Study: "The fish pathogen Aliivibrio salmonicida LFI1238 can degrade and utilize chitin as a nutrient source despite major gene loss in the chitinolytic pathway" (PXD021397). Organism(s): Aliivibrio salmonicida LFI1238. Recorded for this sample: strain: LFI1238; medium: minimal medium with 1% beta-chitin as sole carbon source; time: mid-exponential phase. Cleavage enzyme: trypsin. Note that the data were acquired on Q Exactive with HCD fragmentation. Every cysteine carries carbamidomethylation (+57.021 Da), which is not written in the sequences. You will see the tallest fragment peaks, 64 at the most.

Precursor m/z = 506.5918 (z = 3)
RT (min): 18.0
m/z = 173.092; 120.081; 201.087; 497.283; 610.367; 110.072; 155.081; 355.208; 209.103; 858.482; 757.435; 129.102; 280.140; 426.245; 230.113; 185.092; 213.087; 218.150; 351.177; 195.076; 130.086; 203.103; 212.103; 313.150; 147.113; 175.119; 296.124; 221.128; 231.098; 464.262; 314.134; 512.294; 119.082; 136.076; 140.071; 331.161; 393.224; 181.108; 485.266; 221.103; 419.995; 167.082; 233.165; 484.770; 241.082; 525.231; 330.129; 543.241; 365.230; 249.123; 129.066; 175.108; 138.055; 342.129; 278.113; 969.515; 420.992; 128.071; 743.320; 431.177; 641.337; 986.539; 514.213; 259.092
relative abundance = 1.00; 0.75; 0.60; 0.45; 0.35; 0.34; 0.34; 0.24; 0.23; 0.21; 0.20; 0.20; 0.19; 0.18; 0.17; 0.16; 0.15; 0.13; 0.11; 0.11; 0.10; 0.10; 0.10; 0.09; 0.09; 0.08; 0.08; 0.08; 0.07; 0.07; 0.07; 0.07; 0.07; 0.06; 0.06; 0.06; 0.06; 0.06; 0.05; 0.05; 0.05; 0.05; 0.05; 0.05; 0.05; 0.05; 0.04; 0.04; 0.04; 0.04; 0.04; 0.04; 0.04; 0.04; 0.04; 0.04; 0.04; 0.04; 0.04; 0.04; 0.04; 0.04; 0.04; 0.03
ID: AEETTQTFIAAHAK
Match probability: 0.99
Chemical formula: C66H104N18O23 | Calculated mass: 1516.7522 Da | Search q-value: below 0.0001 | Source protein: Ancillary SecYEG translocon subunit (VSAL_I0731, B6EGY9) | Protein positions: 71-84 | Taxon: Aliivibrio salmonicida | Neutral mass: 1516.754 Da | Residues whose order the peaks leave open: A1-E2
Labelled peaks: 110.072: imm H; 120.081: imm F; 129.102: y1-H2O; 130.086: y1-NH3; 147.113: y1; 173.092: a2; 175.108: internal TT-CO; 181.108: internal AH-CO; 185.092: internal TT-H2O; 201.087: b2; 203.103: internal TT; 209.103: internal AH; 212.103: internal TQ-H2O; 213.087: internal ET-H2O; 218.150: y2; 221.128: internal TF-CO; 230.113: internal TQ; 231.098: internal ET; 241.082: internal EE-H2O; 249.123: internal TF; 259.092: internal EE; 280.140: internal AAH; 313.150: internal TTQ-H2O; 330.129: b3; 331.161: internal TTQ; 351.177: internal AAHA; 355.208: y3; 393.224: internal IAAH; 426.245: y4; 431.177: b4; 484.770: y9-H2O^2+; 485.266: y9-NH3^2+; 497.283: y5; 514.213: b5-H2O; 610.367: y6; 743.320: b7-H2O; 757.435: y7; 858.482: y8; 969.515: y9-NH3; 986.539: y9